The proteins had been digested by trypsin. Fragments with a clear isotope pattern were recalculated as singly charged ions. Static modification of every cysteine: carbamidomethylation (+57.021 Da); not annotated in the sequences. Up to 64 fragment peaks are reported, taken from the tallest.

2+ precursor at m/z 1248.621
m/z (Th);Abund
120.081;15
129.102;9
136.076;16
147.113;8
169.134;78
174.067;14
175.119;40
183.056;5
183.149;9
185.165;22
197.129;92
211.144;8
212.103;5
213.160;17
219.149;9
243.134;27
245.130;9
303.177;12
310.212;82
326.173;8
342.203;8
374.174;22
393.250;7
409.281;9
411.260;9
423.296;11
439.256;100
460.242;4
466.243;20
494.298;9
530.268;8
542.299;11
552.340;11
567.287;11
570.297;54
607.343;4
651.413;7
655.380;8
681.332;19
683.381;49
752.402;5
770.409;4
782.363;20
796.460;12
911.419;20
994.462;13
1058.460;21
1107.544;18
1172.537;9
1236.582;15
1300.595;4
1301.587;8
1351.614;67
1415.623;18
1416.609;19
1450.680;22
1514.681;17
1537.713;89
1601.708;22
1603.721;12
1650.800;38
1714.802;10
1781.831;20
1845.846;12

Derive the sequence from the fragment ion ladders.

From precursor m/z 1248.621 and charge 2+, the neutral mass comes to 2495.227 Da.

y series, C-terminal end first, starting from the mass of water plus a proton (19.018):
y1 175.119: +156.101 = R
y2 303.177: +128.058 = Q
y3 466.243: +163.066 = Y
y4 567.287: +101.044 = T
y5 681.332: +114.045 = N
y7 911.419: +230.087 = perhaps E + T (order unknown)
y8 1058.460: +147.041 = M(+15.99)
y10 1300.595: +242.135 = perhaps E + L/I, or K + N (order unknown)
y11 1415.623: +115.028 = D
y12 1514.681: +99.058 = V
y13 1601.708: +87.027 = S
y14 1714.802: +113.094 = L/I
y15 1845.846: +131.044 = M
The gap from the last y ion to the whole peptide (MH+) is 650.39, which corresponds to a gap of unknown composition

The b ions, taken from the N-terminus, build up from a proton (1.007):
b2 213.160: +212.153 = perhaps L/I + V (order unknown)
b3 310.212: +97.052 = P
b4 409.281: +99.069 = V
b6 651.413: +242.132 = perhaps E + L/I, or K + N (order unknown)

So far the sequence reads <212.153>PV<242.132>MLSVD<242.135>M[+15.9949]<230.087>NTYQR, with masses in place of the unread parts. L is written for L/I.

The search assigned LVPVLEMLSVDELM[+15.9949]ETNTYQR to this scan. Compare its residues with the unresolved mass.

LV weighs 212.152, for the gap of 212.153.
LE weighs 242.127, for the gap of 242.132.
EL weighs 242.127, for the gap of 242.135.
ET weighs 230.090, for the gap of 230.087.
The whole peptide comes to 2495.229 Da, against 2495.227 measured.

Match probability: 0.99
What each peak is:
439.256: int(PVLE)
1537.713: y13-CH4SO
310.212: b3
1351.614: y11-CH4SO
570.297: int(PVLEM)
683.381: int(PVLEML)
175.119: y1
1650.800: y14-CH4SO
185.165: a2
1450.680: y12-CH4SO
1601.708: y13
374.174: int(LEM)
1058.460: y8
466.243: y3
911.419: y7
1781.831: y15-CH4SO
681.332: y5
1107.544: y9-CH4SO
1415.623: y11
213.160: b2
1514.681: y12
136.076: imm. Y
1236.582: y10-CH4SO
994.462: y8-CH4SO
303.177: y2
1845.846: y15
567.287: y4
1714.802: y14
409.281: b4
342.203: int(VLE)
651.413: b6
1300.595: y10